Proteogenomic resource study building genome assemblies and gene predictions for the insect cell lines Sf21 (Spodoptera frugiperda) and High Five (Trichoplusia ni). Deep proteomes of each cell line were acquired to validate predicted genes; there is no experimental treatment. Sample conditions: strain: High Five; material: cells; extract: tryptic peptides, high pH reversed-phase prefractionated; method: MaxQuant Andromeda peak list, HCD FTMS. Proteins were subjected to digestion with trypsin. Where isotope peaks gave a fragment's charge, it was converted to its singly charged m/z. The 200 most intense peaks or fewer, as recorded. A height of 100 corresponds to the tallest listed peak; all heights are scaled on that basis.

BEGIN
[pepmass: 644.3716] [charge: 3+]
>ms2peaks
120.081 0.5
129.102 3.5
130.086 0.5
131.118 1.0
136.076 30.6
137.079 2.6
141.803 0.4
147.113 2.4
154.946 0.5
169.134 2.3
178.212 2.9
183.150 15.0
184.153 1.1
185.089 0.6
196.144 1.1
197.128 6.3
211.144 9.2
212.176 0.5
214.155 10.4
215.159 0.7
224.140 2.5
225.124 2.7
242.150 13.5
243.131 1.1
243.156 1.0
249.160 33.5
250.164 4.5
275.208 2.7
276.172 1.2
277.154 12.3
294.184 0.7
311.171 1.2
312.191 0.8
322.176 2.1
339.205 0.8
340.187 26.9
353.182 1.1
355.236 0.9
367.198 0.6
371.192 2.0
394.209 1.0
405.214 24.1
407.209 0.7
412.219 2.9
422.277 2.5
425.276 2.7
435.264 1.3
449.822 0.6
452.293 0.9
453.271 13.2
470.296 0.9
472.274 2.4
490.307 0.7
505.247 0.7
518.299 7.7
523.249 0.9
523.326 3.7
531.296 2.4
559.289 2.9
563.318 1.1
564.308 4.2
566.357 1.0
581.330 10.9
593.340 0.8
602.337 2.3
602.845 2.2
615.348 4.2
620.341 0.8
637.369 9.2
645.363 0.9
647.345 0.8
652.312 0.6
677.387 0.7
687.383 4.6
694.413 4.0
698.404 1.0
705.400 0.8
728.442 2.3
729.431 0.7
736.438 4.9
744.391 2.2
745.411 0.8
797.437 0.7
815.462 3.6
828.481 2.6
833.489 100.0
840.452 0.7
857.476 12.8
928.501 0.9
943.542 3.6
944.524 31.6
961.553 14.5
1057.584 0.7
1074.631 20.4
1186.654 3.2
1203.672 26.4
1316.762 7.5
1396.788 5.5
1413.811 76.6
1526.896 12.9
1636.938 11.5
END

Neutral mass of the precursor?
Neutral mass: 1930.093 Da; formula: (m/z − 1.00728) × 3.

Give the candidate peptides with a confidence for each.
YLQLPIEIQPVNTFKK (99%)

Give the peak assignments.
F immonium 120.081
y1-H2O 129.102
y1-NH3 130.086
Y immonium 136.076
Y immonium iso1 137.079
y1 147.113
int. PV-CO 169.134
int. LP-CO 183.150
int. LP-CO iso1 184.153
int. PV 197.128
int. LP 211.144
int. LQ-CO 214.155
int. LQ-CO iso1 215.159
int. LQ 242.150
int. LQ iso1 243.156
a2 249.160
a2 iso1 250.164
y2 275.208
int. FK 276.172
b2 277.154
int. PVN 311.171
int. PIE-H2O 322.176
int. QLP 339.205
int. PIE 340.187
int. EIQ-H2O 353.182
int. LQL 355.236
int. EIQ 371.192
b3 405.214
int. PVNT 412.219
y3 422.277
int. LPIE 453.271
y8-H2O++ 472.274
a4 490.307
b4 518.299
y4 523.326
int. PVNTF 559.289
int. PIEIQ 581.330
y10-H2O++ 593.340
y10++ 602.337
b5 615.348
y5-NH3 620.341
y5 637.369
int. PVNTFK 687.383
y12-H2O++ 698.404
b6 728.442
y6 736.438
y7 833.489
b7-NH3 840.452
b7 857.476
y8-H2O 943.542
y8-NH3 944.524
y8 961.553
y9 1074.631
y10-NH3 1186.654
y10 1203.672
y11 1316.762
y12-NH3 1396.788
y12 1413.811
y13 1526.896
y14-H2O 1636.938

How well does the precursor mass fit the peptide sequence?
We calculate m/z 644.3715, so the error is +0.1 ppm.

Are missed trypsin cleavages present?
1; cleavage was missed after K15.